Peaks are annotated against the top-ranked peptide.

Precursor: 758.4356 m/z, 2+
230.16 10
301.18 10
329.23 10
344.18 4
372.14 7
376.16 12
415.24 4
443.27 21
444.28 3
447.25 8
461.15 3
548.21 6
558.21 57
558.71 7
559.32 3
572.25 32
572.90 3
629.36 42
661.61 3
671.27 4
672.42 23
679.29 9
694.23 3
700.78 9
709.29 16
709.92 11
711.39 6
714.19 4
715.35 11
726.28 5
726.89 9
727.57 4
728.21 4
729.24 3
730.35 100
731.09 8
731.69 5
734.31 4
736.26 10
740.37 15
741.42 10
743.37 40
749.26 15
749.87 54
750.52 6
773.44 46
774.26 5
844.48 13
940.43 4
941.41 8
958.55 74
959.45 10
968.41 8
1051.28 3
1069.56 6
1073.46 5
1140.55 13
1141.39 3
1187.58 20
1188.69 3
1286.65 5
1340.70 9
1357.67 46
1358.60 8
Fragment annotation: y1 (376.16) | y2 (447.25) | y3 (548.21) | y5 (773.44) | y6 (844.48) | y7 (958.55) | y8 (1073.46) | y9 (1187.58) | b1 (329.23) | b2 (443.27) | b3 (558.21) | b4 (672.42) | b5 (743.37) | b7 (968.41) | b8 (1069.56) | b9 (1140.55) | y7-NH3 (941.41) | b5-NH3 (726.28) | a1 (301.18) | a2 (415.24) | a5 (715.35) | p-H2O²⁺ (749.87) | b2 isotope (444.28) | y5 isotope (774.26) | y7 isotope (959.45) | b9 isotope (1141.39) | y9 isotope (1188.69)
Best match: [TMT6plex]-VNDNAPQTAK[TMT6plex]
Conf.: high, 99%
Mods: a TMT 6/10/11-plex tag on the N-terminus and a TMT 6/10/11-plex tag on K10 | Elemental formula: C59[13C]8H112N16[15N]2O21 | Calculated mass: 1514.8459 Da | Error: +7.1 ppm | Intensity explained: 52% | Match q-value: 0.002 | Organism: Escherichia coli | Termini: one end was not made by the enzyme

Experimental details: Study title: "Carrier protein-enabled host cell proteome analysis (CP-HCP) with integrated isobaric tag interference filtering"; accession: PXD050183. Sample: Escherichia coli. Proteolysis was carried out with trypsin. Instrument: Orbitrap Fusion; fragmentation: CID. The fragment scans are low resolution (about ±0.5 m/z).